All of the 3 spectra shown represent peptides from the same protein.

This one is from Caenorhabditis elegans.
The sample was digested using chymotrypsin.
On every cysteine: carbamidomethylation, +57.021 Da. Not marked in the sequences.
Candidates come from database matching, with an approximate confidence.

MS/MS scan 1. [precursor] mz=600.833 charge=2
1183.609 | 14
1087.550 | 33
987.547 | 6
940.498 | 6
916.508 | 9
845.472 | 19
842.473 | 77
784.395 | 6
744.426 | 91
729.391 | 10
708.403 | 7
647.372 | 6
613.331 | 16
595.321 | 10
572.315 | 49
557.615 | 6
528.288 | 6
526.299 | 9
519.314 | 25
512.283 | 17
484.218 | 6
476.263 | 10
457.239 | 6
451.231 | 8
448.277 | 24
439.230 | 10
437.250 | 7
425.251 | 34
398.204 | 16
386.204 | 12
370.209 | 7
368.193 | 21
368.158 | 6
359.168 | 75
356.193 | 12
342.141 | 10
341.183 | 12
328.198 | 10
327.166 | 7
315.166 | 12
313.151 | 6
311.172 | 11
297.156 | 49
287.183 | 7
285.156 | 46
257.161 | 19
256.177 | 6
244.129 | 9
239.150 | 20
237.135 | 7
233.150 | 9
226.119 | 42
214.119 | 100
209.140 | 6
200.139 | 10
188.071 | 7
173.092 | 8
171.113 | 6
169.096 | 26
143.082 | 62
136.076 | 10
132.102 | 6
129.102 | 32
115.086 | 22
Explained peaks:
* 132.102 = y1+ +L
* 233.150 = y2+ +T
* 448.277 = y4+ +KS
* 519.314 = y5+ +A
* 647.372 = y6+ +Q
* 744.426 = y7+ +P
* 845.472 = y8+ +T
* 916.508 = y9+ +A
* 987.547 = y10+ +A
* 143.082 = b2+ +AA
* 214.119 = b3+ +A
* 285.156 = b4+ +A
* 356.193 = b5+ +A
* 457.239 = b6+ +T
* 439.230 = b6-H2O+
* 115.086 = a2+
* 257.161 = a4+
* 328.198 = a5+
* 226.119 = int(AAT-H2O)
* 244.129 = int(AAT)
* 297.156 = int(PQA)
* 315.166 = int(AAAT)
* 327.166 = int(TPQ)
* 341.183 = int(AATP)
* 398.204 = int(ATPQ)
* 425.251 = int(PQAK)
* 512.283 = int(PQAKS)
* 613.331 = int(PQAKST)
Possible sequences:
* AAAAATPQAKSTL - 0.99

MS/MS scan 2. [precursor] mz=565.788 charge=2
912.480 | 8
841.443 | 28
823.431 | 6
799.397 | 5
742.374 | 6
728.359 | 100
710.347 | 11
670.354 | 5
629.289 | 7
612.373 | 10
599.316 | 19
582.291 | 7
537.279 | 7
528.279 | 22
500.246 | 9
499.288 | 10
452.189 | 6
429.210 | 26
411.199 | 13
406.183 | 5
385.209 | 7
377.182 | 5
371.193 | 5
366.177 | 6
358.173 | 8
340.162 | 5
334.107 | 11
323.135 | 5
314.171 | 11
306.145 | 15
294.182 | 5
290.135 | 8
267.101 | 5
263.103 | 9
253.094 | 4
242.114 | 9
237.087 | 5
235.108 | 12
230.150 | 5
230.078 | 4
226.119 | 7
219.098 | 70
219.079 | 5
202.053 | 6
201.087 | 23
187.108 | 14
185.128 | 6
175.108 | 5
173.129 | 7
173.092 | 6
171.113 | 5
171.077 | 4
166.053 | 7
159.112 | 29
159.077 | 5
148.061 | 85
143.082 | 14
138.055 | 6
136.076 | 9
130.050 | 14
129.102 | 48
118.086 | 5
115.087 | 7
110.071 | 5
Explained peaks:
* 148.061 = y1+ +E
* 219.098 = y2+ +A
* 290.135 = y3+ +A
* 230.078 = b2+ +DN
* 358.173 = b3+ +K
* 429.210 = b4+ +A
* 528.279 = b5+ +V
* 599.316 = b6+ +A
* 728.359 = b7+ +E
* 841.443 = b8+ +I
* 912.480 = b9+ +A
* 130.050 = y1-H2O+
* 201.087 = y2-H2O+
* 385.209 = y4-H2O+
* 340.162 = b3-H2O+
* 411.199 = b4-H2O+
* 582.291 = b6-NH3+
* 710.347 = b7-H2O+
* 823.431 = b8-H2O+
* 115.087 = int(AA-CO)
* 143.082 = int(AA)
* 171.113 = int(AV)
* 185.128 = int(IA)
* 314.171 = int(AEI)
* 371.193 = int(AVAE)
Possible sequences:
* DNKAVAEIAAE - 0.99

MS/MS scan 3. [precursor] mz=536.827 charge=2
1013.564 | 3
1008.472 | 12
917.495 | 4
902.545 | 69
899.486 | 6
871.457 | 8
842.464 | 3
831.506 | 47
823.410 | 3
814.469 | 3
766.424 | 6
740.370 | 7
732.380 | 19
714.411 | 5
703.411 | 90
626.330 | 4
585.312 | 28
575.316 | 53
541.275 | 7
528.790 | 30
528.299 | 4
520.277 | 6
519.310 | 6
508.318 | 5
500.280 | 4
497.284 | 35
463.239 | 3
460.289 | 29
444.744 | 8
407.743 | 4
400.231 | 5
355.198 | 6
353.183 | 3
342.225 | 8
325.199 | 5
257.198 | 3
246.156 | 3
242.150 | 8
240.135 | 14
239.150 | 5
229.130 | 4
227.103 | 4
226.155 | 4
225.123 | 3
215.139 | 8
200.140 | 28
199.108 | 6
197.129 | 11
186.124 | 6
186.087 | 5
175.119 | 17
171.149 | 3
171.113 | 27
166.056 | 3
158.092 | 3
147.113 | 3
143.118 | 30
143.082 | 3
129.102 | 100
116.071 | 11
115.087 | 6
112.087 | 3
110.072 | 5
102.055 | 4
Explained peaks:
* 175.119 = y1+ +R
* 246.156 = y2+ +A
* 460.289 = y4+ +TI
* 575.316 = y5+ +D
* 703.411 = y6+ +K
* 831.506 = y7+ +K
* 902.545 = y8+ +A
* 508.318 = y9++ +I
* 171.113 = b2+ +GI
* 242.150 = b3+ +A
* 714.411 = b7+
* 158.092 = y1-NH3+
* 229.130 = y2-NH3+
* 407.743 = y7-NH3++
* 143.118 = a2+
* 197.129 = int(TI-H2O)
* 200.140 = int(AK)
* 215.139 = int(TI)
* 257.198 = int(KK)
* 112.087 = imm R-NH3
Possible sequences:
* GIAKKDTIAR - 0.99

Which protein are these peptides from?
RRM domain-containing protein (nifk-1, Q22135).

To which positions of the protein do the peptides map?
DNKAVAEIAAE (81-91), GIAKKDTIAR (131-140), AAAAATPQAKSTL (264-276).

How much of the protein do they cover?
11%, that is 34 of 307 residues.